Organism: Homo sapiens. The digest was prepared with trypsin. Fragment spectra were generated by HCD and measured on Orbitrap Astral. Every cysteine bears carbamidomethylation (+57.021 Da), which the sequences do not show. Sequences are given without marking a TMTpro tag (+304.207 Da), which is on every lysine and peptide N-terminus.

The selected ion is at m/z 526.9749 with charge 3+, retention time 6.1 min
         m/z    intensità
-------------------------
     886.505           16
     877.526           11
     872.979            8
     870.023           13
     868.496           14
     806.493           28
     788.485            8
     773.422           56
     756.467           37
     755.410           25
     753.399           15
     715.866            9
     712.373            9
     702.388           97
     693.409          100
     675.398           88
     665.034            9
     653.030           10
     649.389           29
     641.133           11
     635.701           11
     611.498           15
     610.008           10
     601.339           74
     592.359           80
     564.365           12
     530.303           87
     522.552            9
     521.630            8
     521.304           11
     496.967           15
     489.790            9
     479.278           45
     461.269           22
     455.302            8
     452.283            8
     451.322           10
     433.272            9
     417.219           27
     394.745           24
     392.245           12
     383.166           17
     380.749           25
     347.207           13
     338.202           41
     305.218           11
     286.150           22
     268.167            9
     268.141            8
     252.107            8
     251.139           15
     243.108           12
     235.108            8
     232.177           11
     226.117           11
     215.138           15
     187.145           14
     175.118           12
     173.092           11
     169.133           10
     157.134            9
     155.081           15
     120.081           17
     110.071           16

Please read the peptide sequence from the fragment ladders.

In neutral form, the 3+ precursor at m/z 526.9749 has a mass of 1577.903 Da.

From the C-terminus, the y series, with water plus one proton (19.018) as its origin:
y1 175.118: +156.100 = R
y3 417.219: +242.101 = a gap that may be N + Q (this step gives no order)
y4 530.303: +113.084 = L/I
y5 601.339: +71.036 = A
y6 702.388: +101.049 = T
y7 773.422: +71.034 = A
y8 886.505: +113.083 = L/I
Taking the last y ion from MH+ leaves 692.41 = a gap that this step does not resolve

The b-ion series, read from the N-terminus, with a start of 1.007 (one proton):
b1 392.245: +391.238 = S with the terminal +304.21
b2 479.278: +87.033 = S
b3 592.359: +113.081 = L/I
b4 693.409: +101.050 = T
b5 806.493: +113.084 = L/I
b6 877.526: +71.033 = A

These singly charged ions give only part of the sequence: SSLTLATAL(242.101 Da)R. Mass does not tell L from I, so L stands for either.

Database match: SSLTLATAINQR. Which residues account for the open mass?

242.101 Da is NQ, whose residues add up to 242.102.
Calculated mass 1577.906 Da; observed 1577.903 Da.

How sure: 0.99
Marked peaks: 155.081 (internal-AT-H2O) | 173.092 (internal-AT) | 175.118 (y(1)) | 187.145 (internal-LT-CO) | 215.138 (internal-LT) | 243.108 (internal-NQ) | 286.150 (y(2)-NH3) | 392.245 (b(1)) | 417.219 (y(3)) | 461.269 (b(2)-H2O) | 479.278 (b(2)) | 521.304 (precursor-NH3^3+) | 530.303 (y(4)) | 564.365 (a(3)) | 592.359 (b(3)) | 601.339 (y(5)) | 675.398 (b(4)-H2O) | 693.409 (b(4)) | 702.388 (y(6)) | 755.410 (y(7)-H2O) | 773.422 (y(7)) | 788.485 (b(5)-H2O) | 806.493 (b(5)) | 868.496 (y(8)-H2O) | 877.526 (b(6)) | 886.505 (y(8))